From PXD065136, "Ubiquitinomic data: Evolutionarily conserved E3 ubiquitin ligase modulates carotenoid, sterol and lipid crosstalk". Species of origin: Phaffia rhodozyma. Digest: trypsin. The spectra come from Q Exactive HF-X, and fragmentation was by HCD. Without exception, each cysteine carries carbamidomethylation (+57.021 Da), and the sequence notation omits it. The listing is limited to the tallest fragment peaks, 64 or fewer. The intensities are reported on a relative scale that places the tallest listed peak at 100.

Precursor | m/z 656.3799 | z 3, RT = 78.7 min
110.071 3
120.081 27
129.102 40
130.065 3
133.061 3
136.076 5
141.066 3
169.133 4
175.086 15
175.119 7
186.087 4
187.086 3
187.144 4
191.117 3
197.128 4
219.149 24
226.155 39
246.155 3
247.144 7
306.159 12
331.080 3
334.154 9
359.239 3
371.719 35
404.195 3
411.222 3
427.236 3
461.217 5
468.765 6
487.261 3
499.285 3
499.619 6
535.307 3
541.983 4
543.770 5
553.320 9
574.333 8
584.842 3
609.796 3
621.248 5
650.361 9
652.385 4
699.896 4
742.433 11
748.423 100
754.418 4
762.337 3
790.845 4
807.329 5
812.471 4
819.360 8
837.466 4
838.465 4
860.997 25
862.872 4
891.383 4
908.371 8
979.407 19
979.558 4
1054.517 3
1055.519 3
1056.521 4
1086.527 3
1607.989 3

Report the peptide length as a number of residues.
Peptide length = 18 residues.

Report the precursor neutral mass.
That works out to 1966.118 Da: (m/z − 1.00728) × 3.

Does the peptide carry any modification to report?
Nope.

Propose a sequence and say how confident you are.
FVPKPVMVIVDVRPTGGR (0.99)

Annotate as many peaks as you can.
y14++ (748.423) | internal PK (226.155) | y7++ (371.719) | imm F (120.081) | y16++ (860.997) | a2 (219.149) | y7 (742.433) | y12++ (650.361) | y16+++ (574.333) | y1 (175.119) | b2 (247.144) | internal VP-CO (169.133) | y15++ (812.471) | internal VP (197.128) | y15+++ (541.983) | y13++ (699.896) | internal PVMV (427.236) | y11++ (584.842) | y10++ (535.307) | y5 (487.261)
Looks chimeric with: GGAGSGGGSCYGCGQVGHLAR, 3+, precursor 655.62. Ions: b3 (186.087) | y2 (246.155) | y3 (359.239) | y5 (553.320) | y6 (652.385) | y8 (837.466) | y10 (1054.517)